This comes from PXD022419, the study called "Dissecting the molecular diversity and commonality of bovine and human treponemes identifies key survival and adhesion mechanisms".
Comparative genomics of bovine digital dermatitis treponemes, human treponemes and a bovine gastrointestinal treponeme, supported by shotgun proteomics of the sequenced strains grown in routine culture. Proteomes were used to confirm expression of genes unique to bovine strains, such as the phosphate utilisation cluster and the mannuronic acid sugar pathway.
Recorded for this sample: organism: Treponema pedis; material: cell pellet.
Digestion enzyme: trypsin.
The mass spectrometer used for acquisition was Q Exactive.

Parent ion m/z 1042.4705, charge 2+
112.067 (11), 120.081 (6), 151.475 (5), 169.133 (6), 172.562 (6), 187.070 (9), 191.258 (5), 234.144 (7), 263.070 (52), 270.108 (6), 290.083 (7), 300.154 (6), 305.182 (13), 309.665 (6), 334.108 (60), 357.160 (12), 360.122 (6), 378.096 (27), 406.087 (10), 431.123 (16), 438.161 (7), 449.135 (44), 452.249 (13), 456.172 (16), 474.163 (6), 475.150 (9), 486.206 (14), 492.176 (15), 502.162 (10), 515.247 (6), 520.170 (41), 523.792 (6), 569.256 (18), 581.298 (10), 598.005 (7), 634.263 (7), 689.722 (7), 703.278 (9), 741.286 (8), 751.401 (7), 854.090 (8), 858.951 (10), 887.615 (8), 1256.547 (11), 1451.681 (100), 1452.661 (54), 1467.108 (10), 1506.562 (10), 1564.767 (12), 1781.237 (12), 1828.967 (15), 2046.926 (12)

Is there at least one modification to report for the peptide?
Yes. To report: oxidation on M3 and carbamidomethylation on C9.

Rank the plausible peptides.
1) ADM(ox)DALPVC(cam)ENTGLEFASK	99%

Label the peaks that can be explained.
120.08 → F immonium
187.07 → b2
234.14 → y2
263.07 → internal DM(ox)
270.11 → b3-CH4SO
290.08 → internal C(cam)E
300.15 → internal DAL
305.18 → y3
334.11 → b3
357.16 → internal PVC(cam)
378.10 → internal DM(ox)D
431.12 → b4-H2O
449.14 → b4
452.25 → y4
456.17 → b5-CH4SO
492.18 → a5
502.16 → b5-H2O
520.17 → b5
569.26 → b6-CH4SO
581.30 → y5
751.40 → y7
1451.68 → y13
1564.77 → y14

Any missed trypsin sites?
Count: 0.